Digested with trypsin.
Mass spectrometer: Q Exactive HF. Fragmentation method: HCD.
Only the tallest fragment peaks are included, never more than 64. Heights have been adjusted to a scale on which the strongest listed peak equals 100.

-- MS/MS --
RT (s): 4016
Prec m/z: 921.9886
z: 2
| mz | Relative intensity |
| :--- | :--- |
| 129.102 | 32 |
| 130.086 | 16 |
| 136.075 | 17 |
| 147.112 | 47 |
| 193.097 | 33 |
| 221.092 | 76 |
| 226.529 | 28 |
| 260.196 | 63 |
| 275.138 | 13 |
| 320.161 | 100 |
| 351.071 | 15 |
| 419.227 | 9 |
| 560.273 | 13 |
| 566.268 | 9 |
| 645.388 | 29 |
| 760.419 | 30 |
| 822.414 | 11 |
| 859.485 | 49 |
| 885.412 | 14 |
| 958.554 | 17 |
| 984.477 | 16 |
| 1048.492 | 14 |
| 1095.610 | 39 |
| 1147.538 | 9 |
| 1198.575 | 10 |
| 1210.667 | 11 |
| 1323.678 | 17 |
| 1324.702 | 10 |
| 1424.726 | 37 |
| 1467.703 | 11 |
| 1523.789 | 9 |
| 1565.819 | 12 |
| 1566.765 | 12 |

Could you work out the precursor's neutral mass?
1841.963 Da. Working: subtract the proton mass 1.00728 from the m/z, then multiply by 2.

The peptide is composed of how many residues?
A total of 17 residues.

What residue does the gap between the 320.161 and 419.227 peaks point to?
The spacing of 99.066 matches valine (V), whose residue mass is 99.068.

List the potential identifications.
1) GYVVTNNHVVDNATVIK (confidence 0.99)

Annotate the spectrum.
y1-H2O = 129.102, y1-NH3 = 130.086, imm Y = 136.075, y1 = 147.112, a2 = 193.097, b2 = 221.092, y2 = 260.196, b3 = 320.161, b4 = 419.227, y6 = 645.388, y7 = 760.419, y8 = 859.485, b8 = 885.412, y9 = 958.554, b9 = 984.477, y10 = 1095.610, b11 = 1198.575, y12 = 1323.678, y13 = 1424.726, b14-NH3 = 1467.703, y14 = 1523.789, b15-NH3 = 1566.765

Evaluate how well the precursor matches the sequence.
The computed m/z is 921.9891; the error is therefore -0.5 ppm.